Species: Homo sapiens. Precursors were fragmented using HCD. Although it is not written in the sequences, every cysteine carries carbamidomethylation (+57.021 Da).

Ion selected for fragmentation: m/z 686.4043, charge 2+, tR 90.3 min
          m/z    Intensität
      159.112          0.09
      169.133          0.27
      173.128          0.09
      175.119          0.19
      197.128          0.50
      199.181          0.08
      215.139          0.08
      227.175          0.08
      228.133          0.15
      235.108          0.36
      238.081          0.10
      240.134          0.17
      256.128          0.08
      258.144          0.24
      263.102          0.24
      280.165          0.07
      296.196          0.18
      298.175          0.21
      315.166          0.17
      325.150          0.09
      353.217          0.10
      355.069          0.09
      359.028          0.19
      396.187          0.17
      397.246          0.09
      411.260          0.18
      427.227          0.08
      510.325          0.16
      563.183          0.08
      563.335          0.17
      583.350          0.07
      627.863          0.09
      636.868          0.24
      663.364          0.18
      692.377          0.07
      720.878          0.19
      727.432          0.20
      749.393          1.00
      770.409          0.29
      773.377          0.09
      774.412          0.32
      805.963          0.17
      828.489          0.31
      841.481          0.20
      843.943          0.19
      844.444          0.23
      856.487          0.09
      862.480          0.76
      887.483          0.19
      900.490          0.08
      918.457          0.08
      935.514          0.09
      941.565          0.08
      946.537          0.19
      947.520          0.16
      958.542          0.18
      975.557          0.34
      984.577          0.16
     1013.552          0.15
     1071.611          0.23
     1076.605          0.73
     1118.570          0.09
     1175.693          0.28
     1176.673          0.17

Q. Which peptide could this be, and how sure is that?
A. {"VPVTLIGEAVFAR": "near certain"}

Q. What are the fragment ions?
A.
169.133  a2
175.119  y1
197.128  b2
199.181  int LI-CO
215.139  int TL
227.175  int LI
280.165  int PVT-H2O
296.196  b3
298.175  int PVT
397.246  b4
411.260  int PVTL
510.325  b5
563.335  y5
627.863  y12-H2O++
636.868  y12++
692.377  y6
749.393  y7
862.480  y8
958.542  y9-NH3
975.557  y9
1076.605  y10
1175.693  y11

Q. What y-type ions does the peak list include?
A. y1, y5, y6, y7, y8, y9, y10, y11 and y12.

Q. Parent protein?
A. 6-phosphogluconate dehydrogenase, decarboxylating (PGD, P52209), residues 276 to 288.